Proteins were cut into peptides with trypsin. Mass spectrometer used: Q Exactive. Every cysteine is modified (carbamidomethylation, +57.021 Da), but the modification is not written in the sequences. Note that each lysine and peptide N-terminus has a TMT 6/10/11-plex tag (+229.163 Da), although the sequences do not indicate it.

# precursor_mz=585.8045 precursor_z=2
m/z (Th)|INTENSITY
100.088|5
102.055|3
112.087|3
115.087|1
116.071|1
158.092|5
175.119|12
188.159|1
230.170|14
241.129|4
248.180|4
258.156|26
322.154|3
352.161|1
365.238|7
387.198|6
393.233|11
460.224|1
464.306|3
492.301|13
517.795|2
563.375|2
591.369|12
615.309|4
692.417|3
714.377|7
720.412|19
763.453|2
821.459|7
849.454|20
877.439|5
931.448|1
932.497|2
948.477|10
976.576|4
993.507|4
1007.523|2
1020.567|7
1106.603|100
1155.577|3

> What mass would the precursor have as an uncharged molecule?
Computed: 1169.594 Da. Method: (m/z − 1.00728) × 2.

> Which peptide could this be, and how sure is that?
YVVEEM[Oxidation]R, confident

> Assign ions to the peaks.
immonium E	102.055
immonium R-17	112.087
y1-17	158.092
y1	175.119
cleaved tag	230.170
y2-64	258.156
y2	322.154
a1	365.238
y3-64	387.198
b1	393.233
a2	464.306
b2	492.301
a3	563.375
b3	591.369
y5-64	615.309
a4	692.417
y6-64	714.377
b4	720.412
a5	821.459
b5	849.454
b6-64	932.497